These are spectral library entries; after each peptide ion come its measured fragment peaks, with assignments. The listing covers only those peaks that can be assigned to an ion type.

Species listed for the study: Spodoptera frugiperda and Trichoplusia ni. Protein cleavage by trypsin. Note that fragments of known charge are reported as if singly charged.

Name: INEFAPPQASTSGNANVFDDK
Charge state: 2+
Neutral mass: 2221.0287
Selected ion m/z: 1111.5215
m/z|相対強度|帰属
120.081|0.10|immonium F
129.103|0.05|y1-H2O
130.086|0.04|y1-NH3
141.102|0.04|int(AP-CO)
147.113|0.08|y1
169.097|0.03|int(AP)
195.113|0.02|int(PP)
211.108|0.03|b2-NH3
219.113|0.03|int(FA)
226.083|0.04|int(NE-H2O)
226.119|0.07|int(PQ)
228.134|0.15|b2
244.093|0.16|int(NE)
249.123|0.02|int(EF-CO)
262.140|0.19|y2
277.118|0.03|int(EF)
297.156|0.03|int(PQA)
323.172|0.12|int(PPQ)
340.150|0.04|b3-NH3
348.156|0.03|int(EFA)
357.177|0.21|b3
373.150|0.03|int(NEF-H2O)
377.167|0.10|y3
391.161|0.21|int(NEF)
394.209|0.11|int(APPQ)
462.200|0.15|int(NEFA)
481.241|0.04|int(PPQAS)
487.221|0.02|b4-NH3
504.247|0.02|b4
524.236|0.18|y4
575.283|0.03|b5
582.286|0.02|int(PPQAST)
623.304|0.04|y5
737.347|0.05|y6
808.383|0.05|y7
979.451|0.04|y9
1066.484|0.05|y10
1167.528|0.06|y11
1254.563|0.12|y12
1325.594|0.09|y13
1436.630|0.05|y14-NH3
1453.657|0.03|y14
1550.709|0.20|y15
1629.765|0.03|y16-H2O
1630.737|0.04|y16-NH3
1647.761|1.00|y16
1718.810|0.02|y17
Conf.: firm

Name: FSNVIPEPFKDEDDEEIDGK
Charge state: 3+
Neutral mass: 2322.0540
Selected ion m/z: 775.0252
m/z|相対強度|帰属
120.081|1.00|immonium F
129.102|0.31|y1-H2O
130.086|0.05|y1-NH3
147.113|0.08|y1
186.124|0.33|y2-H2O
199.108|0.20|int(PE-CO)
202.082|0.18|int(SN)
204.134|0.43|y2
207.113|0.22|a2
214.119|0.22|int(NV)
217.100|0.04|b2-H2O
217.133|0.16|int(PF-CO)
227.103|0.25|int(PE)
235.108|0.12|b2
245.129|0.10|int(PF)
276.171|0.06|int(FK)
301.151|0.25|y3-H2O
319.161|0.34|y3
327.203|0.05|int(NVI)
331.142|0.12|b3-H2O
349.151|0.33|b3
373.223|0.10|int(PFK)
414.235|0.04|y4-H2O
420.224|0.26|a4
432.246|0.10|y4
448.219|0.21|b4
488.252|0.04|int(PFKD)
543.280|0.04|y5-H2O
690.331|0.07|y6
805.356|0.07|y7
920.384|0.05|y8
1049.426|0.06|y9
1164.454|0.16|y10
1292.548|0.18|y11
1439.618|0.09|y12
1518.656|0.07|y13-H2O
1536.669|0.64|y13
1647.701|0.08|y14-H2O
1762.764|0.30|b15
1875.848|0.09|y16
Conf.: firm